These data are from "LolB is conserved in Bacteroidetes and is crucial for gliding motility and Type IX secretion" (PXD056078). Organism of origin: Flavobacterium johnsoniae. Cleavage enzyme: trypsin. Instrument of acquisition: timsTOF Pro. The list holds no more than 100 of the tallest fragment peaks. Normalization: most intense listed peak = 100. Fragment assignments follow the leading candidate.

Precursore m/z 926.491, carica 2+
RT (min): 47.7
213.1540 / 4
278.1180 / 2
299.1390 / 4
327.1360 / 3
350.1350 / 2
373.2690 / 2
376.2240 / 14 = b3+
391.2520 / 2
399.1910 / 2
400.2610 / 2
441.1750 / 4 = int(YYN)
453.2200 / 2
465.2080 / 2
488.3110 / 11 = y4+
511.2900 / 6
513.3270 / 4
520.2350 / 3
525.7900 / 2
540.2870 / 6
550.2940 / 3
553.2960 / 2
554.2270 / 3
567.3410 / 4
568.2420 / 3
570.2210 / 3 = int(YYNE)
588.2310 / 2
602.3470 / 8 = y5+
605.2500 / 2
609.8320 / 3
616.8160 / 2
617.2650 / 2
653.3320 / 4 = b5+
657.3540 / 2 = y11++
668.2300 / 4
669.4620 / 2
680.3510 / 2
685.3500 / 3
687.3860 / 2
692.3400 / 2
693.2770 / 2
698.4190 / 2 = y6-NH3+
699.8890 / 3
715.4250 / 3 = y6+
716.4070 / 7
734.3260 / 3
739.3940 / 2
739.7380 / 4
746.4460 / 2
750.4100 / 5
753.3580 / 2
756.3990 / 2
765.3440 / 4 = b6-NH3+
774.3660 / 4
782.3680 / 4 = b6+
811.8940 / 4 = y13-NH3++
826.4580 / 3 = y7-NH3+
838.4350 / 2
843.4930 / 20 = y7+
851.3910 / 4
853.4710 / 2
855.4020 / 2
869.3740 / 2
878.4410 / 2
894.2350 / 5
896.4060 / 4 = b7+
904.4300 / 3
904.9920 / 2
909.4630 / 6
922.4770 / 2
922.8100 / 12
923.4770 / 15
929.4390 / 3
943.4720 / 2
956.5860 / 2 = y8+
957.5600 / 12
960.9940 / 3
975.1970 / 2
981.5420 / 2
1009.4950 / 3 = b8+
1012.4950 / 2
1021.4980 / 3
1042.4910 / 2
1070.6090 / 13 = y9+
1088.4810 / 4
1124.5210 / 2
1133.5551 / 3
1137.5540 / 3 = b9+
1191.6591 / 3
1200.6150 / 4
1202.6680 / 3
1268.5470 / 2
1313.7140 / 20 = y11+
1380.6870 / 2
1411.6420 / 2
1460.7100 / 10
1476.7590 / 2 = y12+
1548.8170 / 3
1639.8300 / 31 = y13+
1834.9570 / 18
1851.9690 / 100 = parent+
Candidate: LVYYNENIQLNDILK, 0.99
Modified residues: none
Chemical formula: C85H134N20O26
Theoretical neutral mass: 1850.9778 Da
Cleavages seen: 10 of 14
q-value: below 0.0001
Organism: Flavobacterium johnsoniae
Measured neutral mass: 1850.967 Da
Stretches of unproven order: L1-V2, D12-K15